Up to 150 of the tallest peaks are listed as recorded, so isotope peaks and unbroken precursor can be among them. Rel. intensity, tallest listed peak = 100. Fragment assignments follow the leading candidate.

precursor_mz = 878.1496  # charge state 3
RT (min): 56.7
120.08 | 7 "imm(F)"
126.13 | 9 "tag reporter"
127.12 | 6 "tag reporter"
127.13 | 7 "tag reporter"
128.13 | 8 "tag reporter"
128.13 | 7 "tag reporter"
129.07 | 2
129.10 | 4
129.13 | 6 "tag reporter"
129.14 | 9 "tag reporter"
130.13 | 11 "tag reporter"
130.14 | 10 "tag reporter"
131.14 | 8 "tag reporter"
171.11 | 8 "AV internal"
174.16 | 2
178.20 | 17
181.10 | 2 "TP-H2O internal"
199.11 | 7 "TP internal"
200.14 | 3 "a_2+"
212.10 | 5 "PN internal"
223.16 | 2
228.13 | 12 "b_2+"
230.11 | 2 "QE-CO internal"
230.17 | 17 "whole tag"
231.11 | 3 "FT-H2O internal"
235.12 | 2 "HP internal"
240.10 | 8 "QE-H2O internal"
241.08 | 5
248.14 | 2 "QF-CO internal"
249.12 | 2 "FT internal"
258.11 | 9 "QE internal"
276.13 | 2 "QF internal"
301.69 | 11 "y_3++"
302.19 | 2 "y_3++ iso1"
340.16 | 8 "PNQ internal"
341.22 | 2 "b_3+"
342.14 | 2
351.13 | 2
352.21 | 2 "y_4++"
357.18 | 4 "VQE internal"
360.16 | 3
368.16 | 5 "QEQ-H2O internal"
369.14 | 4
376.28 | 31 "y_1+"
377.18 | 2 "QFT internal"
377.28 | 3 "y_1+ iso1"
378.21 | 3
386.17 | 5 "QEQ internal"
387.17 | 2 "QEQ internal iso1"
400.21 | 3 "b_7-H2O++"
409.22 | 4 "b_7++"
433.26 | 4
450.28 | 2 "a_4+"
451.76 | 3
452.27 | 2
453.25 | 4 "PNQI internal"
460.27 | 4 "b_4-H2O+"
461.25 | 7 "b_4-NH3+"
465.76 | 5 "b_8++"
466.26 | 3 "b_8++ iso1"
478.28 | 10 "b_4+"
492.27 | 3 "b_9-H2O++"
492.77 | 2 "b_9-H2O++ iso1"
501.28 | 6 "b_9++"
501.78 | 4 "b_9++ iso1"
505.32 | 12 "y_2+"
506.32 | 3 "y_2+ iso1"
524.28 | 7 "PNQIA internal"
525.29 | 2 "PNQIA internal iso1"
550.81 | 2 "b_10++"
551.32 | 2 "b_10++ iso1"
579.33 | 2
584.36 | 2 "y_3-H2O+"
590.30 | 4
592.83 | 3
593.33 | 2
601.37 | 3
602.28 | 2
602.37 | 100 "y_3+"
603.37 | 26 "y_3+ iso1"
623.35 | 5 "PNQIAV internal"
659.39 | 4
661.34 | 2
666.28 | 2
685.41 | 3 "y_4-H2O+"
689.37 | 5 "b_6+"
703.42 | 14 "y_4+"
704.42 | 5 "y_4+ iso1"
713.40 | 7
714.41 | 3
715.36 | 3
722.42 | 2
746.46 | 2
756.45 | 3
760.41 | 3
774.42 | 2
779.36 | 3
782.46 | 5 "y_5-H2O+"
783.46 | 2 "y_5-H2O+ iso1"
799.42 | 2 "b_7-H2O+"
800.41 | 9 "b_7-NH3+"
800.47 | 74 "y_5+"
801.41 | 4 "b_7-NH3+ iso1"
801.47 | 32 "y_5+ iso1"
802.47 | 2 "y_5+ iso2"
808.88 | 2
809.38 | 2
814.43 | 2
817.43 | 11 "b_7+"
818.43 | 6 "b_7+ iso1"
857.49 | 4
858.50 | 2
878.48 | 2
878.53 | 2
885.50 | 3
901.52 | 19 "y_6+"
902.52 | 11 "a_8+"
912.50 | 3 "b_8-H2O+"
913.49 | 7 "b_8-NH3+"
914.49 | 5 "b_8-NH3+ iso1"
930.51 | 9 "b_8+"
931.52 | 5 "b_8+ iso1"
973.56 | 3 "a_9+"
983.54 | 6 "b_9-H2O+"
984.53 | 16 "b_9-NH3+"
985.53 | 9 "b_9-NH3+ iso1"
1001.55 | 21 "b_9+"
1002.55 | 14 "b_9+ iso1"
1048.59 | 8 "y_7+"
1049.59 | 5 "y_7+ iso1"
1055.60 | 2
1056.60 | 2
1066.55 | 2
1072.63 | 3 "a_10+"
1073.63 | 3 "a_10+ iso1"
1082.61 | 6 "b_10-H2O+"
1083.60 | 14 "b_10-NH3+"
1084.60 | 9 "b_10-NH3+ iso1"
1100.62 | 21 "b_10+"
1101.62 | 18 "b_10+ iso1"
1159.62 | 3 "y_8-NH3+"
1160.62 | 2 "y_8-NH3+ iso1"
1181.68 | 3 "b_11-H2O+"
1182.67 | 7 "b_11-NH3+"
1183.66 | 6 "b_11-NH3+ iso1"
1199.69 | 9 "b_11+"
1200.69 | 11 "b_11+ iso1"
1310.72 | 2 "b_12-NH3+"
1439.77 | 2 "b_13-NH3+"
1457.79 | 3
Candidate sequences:
* QVIHPNQIAVVQEQFTPTPEK[TMT6plex] [99%]
Modifications: a TMT 6/10/11-plex tag on K21
Formula: C116[13C]4H191N30[15N]O35
Matched intensity: 87%
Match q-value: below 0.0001
Protein: Citramalyl-CoA lyase, mitochondrial (Clybl, Q8R4N0)
Protein positions: 268-288
Observed mass: 2631.427 Da
Residues the ladder does not order: Q1-V2, P5-N6, Q12-Q14

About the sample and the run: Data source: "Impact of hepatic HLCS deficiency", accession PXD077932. Source species: Mus musculus. The proteins were cleaved with trypsin. Fragmentation was carried out by HCD, with Orbitrap Fusion Lumos as the instrument.